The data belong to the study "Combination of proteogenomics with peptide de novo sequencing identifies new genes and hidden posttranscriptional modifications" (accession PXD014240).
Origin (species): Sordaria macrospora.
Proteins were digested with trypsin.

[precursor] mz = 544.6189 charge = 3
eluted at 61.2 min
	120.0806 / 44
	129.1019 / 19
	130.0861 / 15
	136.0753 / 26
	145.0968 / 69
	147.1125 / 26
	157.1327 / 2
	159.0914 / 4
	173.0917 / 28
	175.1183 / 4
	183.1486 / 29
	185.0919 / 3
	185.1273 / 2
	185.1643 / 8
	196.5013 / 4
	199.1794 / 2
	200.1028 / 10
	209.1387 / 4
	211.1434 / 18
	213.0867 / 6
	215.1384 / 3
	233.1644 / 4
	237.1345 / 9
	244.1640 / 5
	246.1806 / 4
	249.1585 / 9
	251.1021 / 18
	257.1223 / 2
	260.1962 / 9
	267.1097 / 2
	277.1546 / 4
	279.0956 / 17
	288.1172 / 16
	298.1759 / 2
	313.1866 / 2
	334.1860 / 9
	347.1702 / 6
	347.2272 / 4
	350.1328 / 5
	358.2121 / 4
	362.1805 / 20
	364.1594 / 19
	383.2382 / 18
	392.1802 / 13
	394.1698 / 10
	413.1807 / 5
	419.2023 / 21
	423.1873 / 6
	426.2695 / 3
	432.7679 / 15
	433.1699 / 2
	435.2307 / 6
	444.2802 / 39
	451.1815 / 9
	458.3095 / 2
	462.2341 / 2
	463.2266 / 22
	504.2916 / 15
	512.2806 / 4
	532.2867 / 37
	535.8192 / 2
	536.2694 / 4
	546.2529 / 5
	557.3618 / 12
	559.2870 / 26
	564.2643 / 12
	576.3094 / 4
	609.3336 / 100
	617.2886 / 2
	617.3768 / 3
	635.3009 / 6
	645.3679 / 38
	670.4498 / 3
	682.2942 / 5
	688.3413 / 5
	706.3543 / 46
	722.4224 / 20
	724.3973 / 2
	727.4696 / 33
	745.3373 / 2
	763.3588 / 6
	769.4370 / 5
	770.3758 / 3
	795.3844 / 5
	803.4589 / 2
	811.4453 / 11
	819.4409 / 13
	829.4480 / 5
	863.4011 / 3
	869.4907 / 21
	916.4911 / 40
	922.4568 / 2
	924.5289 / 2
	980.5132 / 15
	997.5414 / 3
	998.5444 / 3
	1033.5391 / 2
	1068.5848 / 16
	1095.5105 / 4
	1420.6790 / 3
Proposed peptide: TADYIAQFLPEHVK (very strong, 99%)
Formula: C76H114N18O22; Theoretical neutral mass: 1630.8355 Da; Mass error: -0.4 ppm; Share of listed intensity explained: 47%; Backbone bonds with an ion: 12 of 13; Protein: Spo76 protein (SPO76, Q9UVY6); Position in protein: 688-701; Protein's organism: Sordaria macrospora
Interpreted peaks:
mz,ion
120.0806,immonium F
129.1019,y1-H2O
130.0861,y1-NH3
136.0753,immonium Y
145.0968,a2
147.1125,y1
173.0917,b2
246.1806,y2
288.1172,b3
313.1866,internal IAQ
347.1702,internal AQF
350.1328,internal ADY
358.2121,internal FLP
364.1594,internal PEH
383.2382,y3
392.1802,internal DYI
423.1873,a4
433.1699,b4-H2O
451.1815,b4
463.2266,internal PEHV
512.2806,y4
536.2694,a5
546.2529,b5-H2O
564.2643,b5
609.3336,y5
617.2886,b6-H2O
635.3009,b6
722.4224,y6
763.3588,b7
869.4907,y7
980.5132,y8-NH3
997.5414,y8
998.5444,y8 13C
1068.5848,y9